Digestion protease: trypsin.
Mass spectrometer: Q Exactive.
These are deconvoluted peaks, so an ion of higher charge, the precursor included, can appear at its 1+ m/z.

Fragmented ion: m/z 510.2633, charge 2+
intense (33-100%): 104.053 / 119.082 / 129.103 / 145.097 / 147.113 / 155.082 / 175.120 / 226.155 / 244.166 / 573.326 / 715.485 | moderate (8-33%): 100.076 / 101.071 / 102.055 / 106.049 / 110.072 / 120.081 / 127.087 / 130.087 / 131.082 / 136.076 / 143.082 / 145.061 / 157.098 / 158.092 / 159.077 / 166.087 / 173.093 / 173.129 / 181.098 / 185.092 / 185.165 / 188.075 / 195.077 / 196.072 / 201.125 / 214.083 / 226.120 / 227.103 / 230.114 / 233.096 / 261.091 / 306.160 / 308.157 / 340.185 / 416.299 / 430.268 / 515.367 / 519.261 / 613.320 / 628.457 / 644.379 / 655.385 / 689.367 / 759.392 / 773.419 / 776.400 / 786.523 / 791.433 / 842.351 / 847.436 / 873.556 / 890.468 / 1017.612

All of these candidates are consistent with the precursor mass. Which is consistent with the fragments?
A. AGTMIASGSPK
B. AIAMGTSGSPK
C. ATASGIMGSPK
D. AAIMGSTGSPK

Selected: C, ATASGIMGSPK. Ion matches (b and y): 3 for A, 2 for B, 7 for C and 3 for D.

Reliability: 99%
Fragment ions: 104.053 imm M | 129.103 y1-H2O+ | 130.087 y1-NH3+ | 145.097 a2+ | 147.113 y1+ | 155.082 b2-H2O+ | 173.093 b2+ | 226.120 b3-H2O+ | 226.155 y2-H2O+ | 244.166 y2+ | 519.261 y5+ | 689.367 y7+ | 776.400 y8+ | 847.436 y9+